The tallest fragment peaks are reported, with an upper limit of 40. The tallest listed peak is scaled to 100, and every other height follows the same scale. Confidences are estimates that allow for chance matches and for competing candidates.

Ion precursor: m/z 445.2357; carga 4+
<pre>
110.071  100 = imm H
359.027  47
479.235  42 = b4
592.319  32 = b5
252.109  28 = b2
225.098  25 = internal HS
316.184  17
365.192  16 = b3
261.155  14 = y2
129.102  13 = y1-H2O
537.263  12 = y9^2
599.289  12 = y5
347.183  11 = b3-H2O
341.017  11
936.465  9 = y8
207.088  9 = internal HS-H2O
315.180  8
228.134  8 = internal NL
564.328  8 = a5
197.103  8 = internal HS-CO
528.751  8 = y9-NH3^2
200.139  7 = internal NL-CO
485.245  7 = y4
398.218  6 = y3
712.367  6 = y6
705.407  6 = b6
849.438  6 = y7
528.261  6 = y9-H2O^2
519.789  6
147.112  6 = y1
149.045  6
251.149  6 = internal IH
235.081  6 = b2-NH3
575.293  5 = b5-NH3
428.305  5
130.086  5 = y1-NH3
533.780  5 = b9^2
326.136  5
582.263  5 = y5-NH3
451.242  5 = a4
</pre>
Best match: HNLNLIHSHINSHNK
Chance of being right: 99%
Chemical formula: C76H120N28O22 | Monoisotopic mass: 1776.9132 Da | Bond coverage: 13 of 14 | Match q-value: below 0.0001 | Protein: Alanine racemase (alr, A0AAI8MM33) | Protein positions: 13-27 | Measured neutral mass: 1776.914 Da | Residues whose order the peaks leave open: H1-N2

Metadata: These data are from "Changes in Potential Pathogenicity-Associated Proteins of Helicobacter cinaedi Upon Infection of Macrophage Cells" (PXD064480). The biological source of the sample is Helicobacter cinaedi CCUG 18818 = ATCC BAA-847. Conditions of this sample: strain: ATCC BAA-847. Proteins were proteolysed with trypsin. The instrument in this experiment was Q Exactive HF.